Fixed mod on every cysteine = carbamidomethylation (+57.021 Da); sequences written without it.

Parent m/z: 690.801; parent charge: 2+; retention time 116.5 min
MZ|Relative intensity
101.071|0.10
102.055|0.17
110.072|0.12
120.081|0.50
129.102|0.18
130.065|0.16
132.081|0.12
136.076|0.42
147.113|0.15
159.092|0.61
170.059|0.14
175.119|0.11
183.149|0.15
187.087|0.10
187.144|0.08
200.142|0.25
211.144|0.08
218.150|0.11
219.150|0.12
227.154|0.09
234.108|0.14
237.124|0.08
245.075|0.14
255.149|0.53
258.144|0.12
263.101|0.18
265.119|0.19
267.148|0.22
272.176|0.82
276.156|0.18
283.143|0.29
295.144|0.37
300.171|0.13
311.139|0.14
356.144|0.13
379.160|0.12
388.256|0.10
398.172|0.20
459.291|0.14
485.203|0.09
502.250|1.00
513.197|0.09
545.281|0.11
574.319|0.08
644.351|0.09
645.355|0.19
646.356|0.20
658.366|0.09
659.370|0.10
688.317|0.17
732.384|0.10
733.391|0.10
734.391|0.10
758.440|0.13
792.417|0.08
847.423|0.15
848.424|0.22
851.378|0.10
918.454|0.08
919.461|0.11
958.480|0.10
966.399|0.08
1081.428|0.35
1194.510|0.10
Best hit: WLDDYADPEEK (confidence 0.99)
Explained intensity: 39%
Neutral mass: 1379.587 Da
Order taken from the database: A6-D7, P8-E9
What each peak is:
  102.055 Imm-E
  129.102 y1-H2O
  136.076 Imm-Y
  147.113 y1
  159.092 Imm-W
  258.144 y2-H2O
  272.176 a2
  276.156 y2
  300.171 b2
  356.144 PEE internal
  502.250 y4
  688.317 y6
  851.378 y7
  966.399 y8
  1081.428 y9
  1194.510 y10

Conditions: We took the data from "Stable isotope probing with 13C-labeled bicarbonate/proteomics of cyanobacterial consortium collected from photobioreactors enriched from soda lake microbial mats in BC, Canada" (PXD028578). Experimental condition: organism: cyanobacterial consortium (Candidatus Phormidium alkaliphilum with heterotrophic bacteria); material: cell pellet; treatment: 13C-bicarbonate (2% 13C); setting: stirred photobioreactor, 16:8 h light:dark. Peptides were generated by digestion with trypsin. The spectra come from Q Exactive, and fragmentation was by HCD.